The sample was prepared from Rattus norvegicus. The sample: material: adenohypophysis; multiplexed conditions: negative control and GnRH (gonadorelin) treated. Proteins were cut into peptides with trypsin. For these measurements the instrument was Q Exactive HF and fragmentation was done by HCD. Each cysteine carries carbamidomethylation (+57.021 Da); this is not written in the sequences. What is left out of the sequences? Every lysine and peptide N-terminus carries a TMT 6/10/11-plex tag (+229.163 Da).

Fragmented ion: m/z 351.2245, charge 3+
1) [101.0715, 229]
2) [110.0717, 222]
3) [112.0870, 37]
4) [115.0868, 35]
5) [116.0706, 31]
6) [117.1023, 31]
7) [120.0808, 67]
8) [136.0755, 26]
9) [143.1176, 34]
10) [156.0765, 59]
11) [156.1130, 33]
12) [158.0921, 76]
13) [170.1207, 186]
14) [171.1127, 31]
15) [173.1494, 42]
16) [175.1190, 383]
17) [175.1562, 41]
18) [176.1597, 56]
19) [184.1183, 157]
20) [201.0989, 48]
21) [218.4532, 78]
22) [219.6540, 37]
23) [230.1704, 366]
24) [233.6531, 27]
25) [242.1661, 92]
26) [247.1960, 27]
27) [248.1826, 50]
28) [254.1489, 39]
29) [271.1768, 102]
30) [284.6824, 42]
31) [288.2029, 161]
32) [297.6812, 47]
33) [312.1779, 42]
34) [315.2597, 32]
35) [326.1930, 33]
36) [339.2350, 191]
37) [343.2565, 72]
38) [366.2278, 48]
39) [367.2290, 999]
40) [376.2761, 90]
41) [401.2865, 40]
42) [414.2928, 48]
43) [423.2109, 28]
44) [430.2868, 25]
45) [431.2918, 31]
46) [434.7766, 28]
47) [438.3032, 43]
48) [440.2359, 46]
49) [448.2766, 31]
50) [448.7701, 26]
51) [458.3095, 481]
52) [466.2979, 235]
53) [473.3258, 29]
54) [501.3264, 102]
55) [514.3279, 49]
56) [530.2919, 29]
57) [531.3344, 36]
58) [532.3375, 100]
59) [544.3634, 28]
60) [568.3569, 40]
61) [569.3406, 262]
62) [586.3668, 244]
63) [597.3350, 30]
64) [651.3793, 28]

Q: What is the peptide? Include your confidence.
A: HVQGILR, 0.99

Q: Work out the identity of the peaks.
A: b1 = 367.2290, y4 = 458.3095, y1 = 175.1190, intact tag = 230.1704, y5-NH3 = 569.3406, y5 = 586.3668, b2 = 466.2979, imm. Q = 101.0715, imm. H = 110.0717, a1 = 339.2350, y2 = 288.2029, b1^2 = 184.1183, y2-NH3 = 271.1768, y1-NH3 = 158.0921, b3^2 = 297.6812, a2 = 438.3032, y3 = 401.2865, imm. R-NH3 = 112.0870, int(GI-CO) = 143.1176, b4^2 = 326.1930, int(GI) = 171.1127, b4 = 651.3793, b2^2 = 233.6531

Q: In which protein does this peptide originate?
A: Small nuclear ribonucleoprotein G (Snrpg, B5DEP7), residues 26 to 32 (not unique: other genes encoding it, 1).

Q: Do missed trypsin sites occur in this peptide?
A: No site was missed.